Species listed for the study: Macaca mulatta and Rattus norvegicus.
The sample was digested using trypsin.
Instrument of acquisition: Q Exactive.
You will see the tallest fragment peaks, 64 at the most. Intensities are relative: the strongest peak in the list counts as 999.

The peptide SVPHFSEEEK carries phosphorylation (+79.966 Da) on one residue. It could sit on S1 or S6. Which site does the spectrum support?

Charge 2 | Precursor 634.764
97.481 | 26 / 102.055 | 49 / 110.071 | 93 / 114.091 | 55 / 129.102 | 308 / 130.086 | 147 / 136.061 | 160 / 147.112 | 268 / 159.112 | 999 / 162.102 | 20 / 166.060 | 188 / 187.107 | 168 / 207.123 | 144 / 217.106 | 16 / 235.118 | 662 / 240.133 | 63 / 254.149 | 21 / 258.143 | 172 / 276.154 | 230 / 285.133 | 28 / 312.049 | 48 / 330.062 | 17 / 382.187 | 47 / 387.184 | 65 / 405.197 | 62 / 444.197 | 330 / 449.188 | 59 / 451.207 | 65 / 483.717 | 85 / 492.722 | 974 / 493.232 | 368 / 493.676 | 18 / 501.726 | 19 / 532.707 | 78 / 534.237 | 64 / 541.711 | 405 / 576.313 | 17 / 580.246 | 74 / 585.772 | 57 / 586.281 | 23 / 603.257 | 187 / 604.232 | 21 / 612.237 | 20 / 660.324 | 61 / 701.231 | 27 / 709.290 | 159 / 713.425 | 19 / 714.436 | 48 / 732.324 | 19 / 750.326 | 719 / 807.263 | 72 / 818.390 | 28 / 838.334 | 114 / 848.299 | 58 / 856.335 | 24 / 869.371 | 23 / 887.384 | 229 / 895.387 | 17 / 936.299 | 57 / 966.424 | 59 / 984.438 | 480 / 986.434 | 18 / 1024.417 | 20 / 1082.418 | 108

Modification site S6, peptide SVPHFS(ph)EEEK. Evidence: b2 at 187.107, y8++ at 541.711 and y8 at 1082.418. Fits S6. Does not fit S1.

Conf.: very strong
Interpreted peaks: 102.06 (E immonium), 110.07 (H immonium), 129.10 (y1-H2O), 130.09 (y1-NH3), 147.11 (y1), 159.11 (a2), 187.11 (b2), 207.12 (int. PH-CO), 235.12 (int. PH), 258.14 (y2-H2O), 276.15 (y2), 285.13 (int. HF), 382.19 (int. PHF), 387.18 (y3-H2O), 405.20 (y3), 444.20 (y7-H3PO4++), 492.72 (y8-H3PO4++), 532.71 (y8-H2O++), 534.24 (y4), 541.71 (y8++), 585.77 (precursor-H3PO4++), 603.26 (y5-H3PO4), 701.23 (y5), 750.33 (y6-H3PO4), 807.26 (int. PHFS(ph)EE), 848.30 (y6), 887.38 (y7-H3PO4), 895.39 (b8-H3PO4), 984.44 (y8-H3PO4), 1024.42 (b9-H3PO4), 1082.42 (y8)